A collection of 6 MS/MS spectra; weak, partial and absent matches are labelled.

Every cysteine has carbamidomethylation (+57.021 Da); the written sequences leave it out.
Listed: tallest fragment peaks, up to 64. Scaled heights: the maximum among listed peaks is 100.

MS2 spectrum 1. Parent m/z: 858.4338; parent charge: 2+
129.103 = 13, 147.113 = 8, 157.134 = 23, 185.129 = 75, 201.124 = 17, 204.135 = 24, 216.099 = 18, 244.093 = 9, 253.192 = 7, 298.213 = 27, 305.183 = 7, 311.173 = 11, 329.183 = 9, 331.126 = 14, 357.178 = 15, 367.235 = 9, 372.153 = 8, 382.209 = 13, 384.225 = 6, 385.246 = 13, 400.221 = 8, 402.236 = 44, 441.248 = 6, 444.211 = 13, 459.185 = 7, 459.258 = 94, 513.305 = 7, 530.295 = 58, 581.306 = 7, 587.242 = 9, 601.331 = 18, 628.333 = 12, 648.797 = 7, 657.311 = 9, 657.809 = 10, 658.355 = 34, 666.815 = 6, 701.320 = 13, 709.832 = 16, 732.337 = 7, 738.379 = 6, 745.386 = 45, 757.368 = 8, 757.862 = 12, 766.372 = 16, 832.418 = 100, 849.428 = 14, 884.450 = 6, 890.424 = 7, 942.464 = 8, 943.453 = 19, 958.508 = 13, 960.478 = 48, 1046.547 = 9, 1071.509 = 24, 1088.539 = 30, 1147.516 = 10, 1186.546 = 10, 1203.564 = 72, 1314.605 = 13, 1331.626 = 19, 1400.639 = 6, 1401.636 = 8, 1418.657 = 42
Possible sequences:
- LALSQN(deam)QQSSGAAGPTGK | 0.99
Matched intensity: 90%
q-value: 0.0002
Organism: Homo sapiens
Explained peaks:
mz,ion
147.113,y1
204.135,y2
305.183,y3
402.236,y4
459.258,y5
530.295,y6
601.331,y7
658.355,y8
745.386,y9
832.418,y10
960.478,y11
1088.539,y12
1203.564,y13
1331.626,y14
1418.657,y15
709.832,y15++
766.372,y16++
185.129,b2
298.213,b3
385.246,b4
513.305,b5
628.333,b6
884.450,b8
129.103,y1-H2O
384.225,y4-H2O
441.248,y5-H2O
942.464,y11-H2O
943.453,y11-NH3
1071.509,y12-NH3
1186.546,y13-NH3
657.311,y14-H2O++
657.809,y14-NH3++
1400.639,y15-H2O
1401.636,y15-NH3
701.320,y15-NH3++
757.368,y16-H2O++
757.862,y16-NH3++
367.235,b4-H2O
738.379,b7-H2O
157.134,a2
849.428,precursor-H2O++
201.124,internal-LS
216.099,internal-SQ
244.093,internal-QN(deam)
311.173,internal-LSQ-H2O
329.183,internal-LSQ
331.126,internal-SQN(deam)
372.153,internal-QN(deam)Q
400.221,internal-ALSQ
444.211,internal-LSQN(deam)
459.185,internal-SQN(deam)Q

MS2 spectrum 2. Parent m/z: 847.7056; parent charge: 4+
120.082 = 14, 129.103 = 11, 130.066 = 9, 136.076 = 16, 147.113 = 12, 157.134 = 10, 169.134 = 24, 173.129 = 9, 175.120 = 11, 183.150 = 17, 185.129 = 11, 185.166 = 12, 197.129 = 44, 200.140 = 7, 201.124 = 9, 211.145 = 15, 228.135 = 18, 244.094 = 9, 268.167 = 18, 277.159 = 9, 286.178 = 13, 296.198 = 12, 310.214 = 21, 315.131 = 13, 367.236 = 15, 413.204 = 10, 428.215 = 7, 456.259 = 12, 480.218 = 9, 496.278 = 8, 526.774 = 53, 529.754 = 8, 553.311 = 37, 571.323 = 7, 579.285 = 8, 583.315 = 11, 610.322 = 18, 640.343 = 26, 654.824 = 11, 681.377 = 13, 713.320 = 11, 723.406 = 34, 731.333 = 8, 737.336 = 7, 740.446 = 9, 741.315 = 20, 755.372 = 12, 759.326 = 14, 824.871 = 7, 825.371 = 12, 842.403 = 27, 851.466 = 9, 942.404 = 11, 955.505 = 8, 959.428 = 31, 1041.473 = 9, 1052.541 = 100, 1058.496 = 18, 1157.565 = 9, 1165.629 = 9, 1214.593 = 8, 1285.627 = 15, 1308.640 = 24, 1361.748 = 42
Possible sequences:
- ATMAQNENVVVQP(ox)VVAENIPVIPLSDSPPPSR picked at isotope +3 | 0.90
Matched intensity: 64%
Organism: Homo sapiens
Explained peaks:
mz,ion
175.120,y1
456.259,y4
553.311,y5
277.159,y5++
640.343,y6
755.372,y7
842.403,y8
1052.541,y10
526.774,y10++
1165.629,y11
583.315,y11++
1361.748,y13
681.377,y13++
959.428,b9
1058.496,b10
1157.565,b11
1285.627,b12
825.371,y8-NH3
942.404,b9-NH3
1041.473,b10-NH3
169.134,internal-PV-CO
173.129,internal-LS-CO
183.150,internal-IP-CO
197.129,internal-PV
200.140,internal-VQ-CO
201.124,internal-LS
211.145,internal-IP
228.135,internal-VQ
244.094,internal-NE
310.214,internal-IPV
315.131,internal-AEN
413.204,internal-PLSD
428.215,internal-AENI

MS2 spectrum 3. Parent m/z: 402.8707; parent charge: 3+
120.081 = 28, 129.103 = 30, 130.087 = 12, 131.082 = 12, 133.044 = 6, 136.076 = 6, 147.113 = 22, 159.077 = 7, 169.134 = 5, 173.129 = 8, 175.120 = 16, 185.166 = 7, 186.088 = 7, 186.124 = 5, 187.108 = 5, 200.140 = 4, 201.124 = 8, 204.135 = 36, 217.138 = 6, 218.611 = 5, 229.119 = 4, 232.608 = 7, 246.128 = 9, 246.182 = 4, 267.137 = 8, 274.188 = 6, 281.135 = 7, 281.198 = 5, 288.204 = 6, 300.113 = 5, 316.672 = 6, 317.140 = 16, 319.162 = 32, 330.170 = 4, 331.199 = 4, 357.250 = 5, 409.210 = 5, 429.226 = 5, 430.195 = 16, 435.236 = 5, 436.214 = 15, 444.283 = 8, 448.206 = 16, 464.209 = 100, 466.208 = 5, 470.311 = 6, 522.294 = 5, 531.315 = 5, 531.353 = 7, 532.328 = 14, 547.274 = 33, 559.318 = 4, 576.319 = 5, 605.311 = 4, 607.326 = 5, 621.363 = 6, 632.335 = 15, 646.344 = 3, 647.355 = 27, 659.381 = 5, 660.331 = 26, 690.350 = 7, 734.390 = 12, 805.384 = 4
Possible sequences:
- CRFPVVEN(deam)GK | 0.99
Matched intensity: 61%
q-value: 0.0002
Organism: Homo sapiens
Explained peaks:
mz,ion
147.113,y1
204.135,y2
319.162,y3
448.206,y4
547.274,y5
646.344,y6
317.140,b2
464.209,b3
232.608,b3++
281.135,b4++
660.331,b5
129.103,y1-H2O
130.087,y1-NH3
186.124,y2-H2O
187.108,y2-NH3
430.195,y4-H2O
300.113,b2-NH3
133.044,a1
436.214,a3
632.335,a5
201.124,internal-VE-CO
229.119,internal-VE
120.081,immonium F

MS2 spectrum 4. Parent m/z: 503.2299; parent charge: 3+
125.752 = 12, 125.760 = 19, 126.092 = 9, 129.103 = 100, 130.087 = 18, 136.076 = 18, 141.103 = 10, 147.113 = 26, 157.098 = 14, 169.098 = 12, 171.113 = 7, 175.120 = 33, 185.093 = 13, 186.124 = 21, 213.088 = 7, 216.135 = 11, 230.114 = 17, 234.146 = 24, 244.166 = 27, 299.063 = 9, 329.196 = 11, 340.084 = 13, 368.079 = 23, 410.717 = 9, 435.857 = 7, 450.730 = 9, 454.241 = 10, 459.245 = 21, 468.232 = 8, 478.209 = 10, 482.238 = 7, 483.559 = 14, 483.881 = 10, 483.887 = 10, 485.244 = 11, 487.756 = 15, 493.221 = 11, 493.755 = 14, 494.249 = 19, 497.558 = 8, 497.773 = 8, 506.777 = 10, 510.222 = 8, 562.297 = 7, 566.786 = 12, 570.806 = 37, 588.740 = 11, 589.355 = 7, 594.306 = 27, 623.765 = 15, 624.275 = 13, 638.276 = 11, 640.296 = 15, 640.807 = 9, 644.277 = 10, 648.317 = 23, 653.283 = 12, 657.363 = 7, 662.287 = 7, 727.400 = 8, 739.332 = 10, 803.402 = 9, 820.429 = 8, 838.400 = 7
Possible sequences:
- GKEQERPPEAVSK plus an iron(III) ion in place of three protons (+52.911 Da), site not determined | 0.90
Organism: Homo sapiens
Explained peaks:
mz,ion
147.113,y1
234.146,y2
727.400,y7
506.777,y9++
570.806,y10++
186.124,b2
368.079,b3
129.103,y1-H2O
130.087,y1-NH3
216.135,y2-H2O
497.773,y9-H2O++
562.297,y10-NH3++
169.098,b2-NH3
340.084,a3
497.558,precursor-NH3+++

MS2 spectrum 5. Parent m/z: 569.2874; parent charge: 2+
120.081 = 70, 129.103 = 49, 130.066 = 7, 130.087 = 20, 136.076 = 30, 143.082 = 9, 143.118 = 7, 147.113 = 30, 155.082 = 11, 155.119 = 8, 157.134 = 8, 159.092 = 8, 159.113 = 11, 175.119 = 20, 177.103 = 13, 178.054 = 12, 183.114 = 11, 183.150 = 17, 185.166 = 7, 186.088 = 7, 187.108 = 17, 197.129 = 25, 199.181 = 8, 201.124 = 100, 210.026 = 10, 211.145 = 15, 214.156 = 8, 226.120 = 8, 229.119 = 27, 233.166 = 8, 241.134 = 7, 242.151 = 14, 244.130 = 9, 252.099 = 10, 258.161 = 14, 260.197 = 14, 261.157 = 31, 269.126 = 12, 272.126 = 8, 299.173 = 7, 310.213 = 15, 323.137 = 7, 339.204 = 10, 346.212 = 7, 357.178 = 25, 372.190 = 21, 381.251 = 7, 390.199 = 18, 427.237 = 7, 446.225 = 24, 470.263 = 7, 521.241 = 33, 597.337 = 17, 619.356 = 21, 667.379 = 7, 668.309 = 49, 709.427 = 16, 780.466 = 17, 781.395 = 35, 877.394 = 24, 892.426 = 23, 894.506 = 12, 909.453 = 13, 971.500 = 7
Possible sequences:
- N(deam)LQLFMENK | 0.98
Matched intensity: 54%
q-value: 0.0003
Explained peaks:
mz,ion
147.113,y1
261.157,y2
390.199,y3
521.241,y4
668.309,y5
781.395,y6
909.453,y7
229.119,b2
357.178,b3
470.263,b4
129.103,y1-H2O
130.087,y1-NH3
244.130,y2-NH3
372.190,y3-H2O
892.426,y7-NH3
446.225,y7-H2O++
201.124,a2
214.156,internal-LQ-CO
242.151,internal-LQ
120.081,immonium F

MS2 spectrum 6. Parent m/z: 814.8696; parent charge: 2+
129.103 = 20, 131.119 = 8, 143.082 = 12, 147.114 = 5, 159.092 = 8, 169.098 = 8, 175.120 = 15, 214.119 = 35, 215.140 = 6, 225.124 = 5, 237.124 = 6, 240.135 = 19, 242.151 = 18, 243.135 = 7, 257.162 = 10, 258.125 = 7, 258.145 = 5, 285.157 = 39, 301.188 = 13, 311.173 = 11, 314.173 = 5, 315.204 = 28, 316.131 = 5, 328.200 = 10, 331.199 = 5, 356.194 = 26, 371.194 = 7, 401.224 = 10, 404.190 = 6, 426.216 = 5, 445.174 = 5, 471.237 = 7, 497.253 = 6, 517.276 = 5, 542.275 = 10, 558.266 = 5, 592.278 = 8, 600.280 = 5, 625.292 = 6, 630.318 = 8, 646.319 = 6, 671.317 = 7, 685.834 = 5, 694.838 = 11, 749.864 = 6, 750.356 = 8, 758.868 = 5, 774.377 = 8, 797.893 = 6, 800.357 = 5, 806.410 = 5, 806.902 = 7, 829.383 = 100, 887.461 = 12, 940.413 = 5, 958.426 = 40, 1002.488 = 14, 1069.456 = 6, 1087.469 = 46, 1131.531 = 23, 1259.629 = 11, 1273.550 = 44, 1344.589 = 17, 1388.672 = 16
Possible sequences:
- AAAAAWEEPSSGN(-nh3)GTAR | 0.70
Explained peaks:
mz,ion
175.120,y1
558.266,y6
829.383,y9
958.426,y10
1087.469,y11
1273.550,y12
1344.589,y13
143.082,b2
214.119,b3
285.157,b4
356.194,b5
542.275,b6
671.317,b7
800.357,b8
940.413,y10-H2O
1069.456,y11-H2O
257.162,a4
328.200,a5
258.125,internal-AW
316.131,internal-WE
445.174,internal-WEE
159.092,immonium W

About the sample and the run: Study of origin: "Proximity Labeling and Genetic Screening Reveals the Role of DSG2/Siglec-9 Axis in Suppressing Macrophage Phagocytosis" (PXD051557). Biological source: Homo sapiens. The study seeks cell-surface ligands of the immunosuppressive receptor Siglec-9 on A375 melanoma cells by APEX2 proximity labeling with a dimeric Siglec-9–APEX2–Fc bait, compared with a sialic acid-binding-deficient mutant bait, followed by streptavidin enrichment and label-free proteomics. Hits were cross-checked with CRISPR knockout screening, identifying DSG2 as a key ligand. The sample: strain: A375 melanoma cell line; material: cells; extract: streptavidin enrichment of biotinylated proteins. Enzyme used for proteolysis: trypsin. Run on Q Exactive, fragmented with HCD.